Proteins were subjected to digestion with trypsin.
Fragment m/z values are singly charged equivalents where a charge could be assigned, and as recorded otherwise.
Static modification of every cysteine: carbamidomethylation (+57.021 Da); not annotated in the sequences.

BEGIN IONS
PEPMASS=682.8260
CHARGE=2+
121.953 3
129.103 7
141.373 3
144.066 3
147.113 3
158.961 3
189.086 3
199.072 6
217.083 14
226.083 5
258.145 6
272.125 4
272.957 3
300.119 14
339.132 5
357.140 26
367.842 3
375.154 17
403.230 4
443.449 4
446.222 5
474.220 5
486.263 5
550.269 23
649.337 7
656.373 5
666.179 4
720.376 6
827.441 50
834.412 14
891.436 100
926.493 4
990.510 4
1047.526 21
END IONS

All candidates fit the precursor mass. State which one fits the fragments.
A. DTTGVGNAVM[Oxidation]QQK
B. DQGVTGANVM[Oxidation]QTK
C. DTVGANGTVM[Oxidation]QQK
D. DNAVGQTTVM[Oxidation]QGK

Option A: DTTGVGNAVM[Oxidation]QQK.

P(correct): 99%
What each peak is:
147.113 y1
403.230 y3
550.269 y4
649.337 y5
720.376 y6
834.412 y7
891.436 y8
446.222 y8++
990.510 y9
1047.526 y10
217.083 b2
375.154 b4
474.220 b5
129.103 y1-H2O
258.145 y2-NH3
656.373 y6-CH4SO
827.441 y8-CH4SO
199.072 b2-H2O
300.119 b3-H2O
357.140 b4-H2O
189.086 a2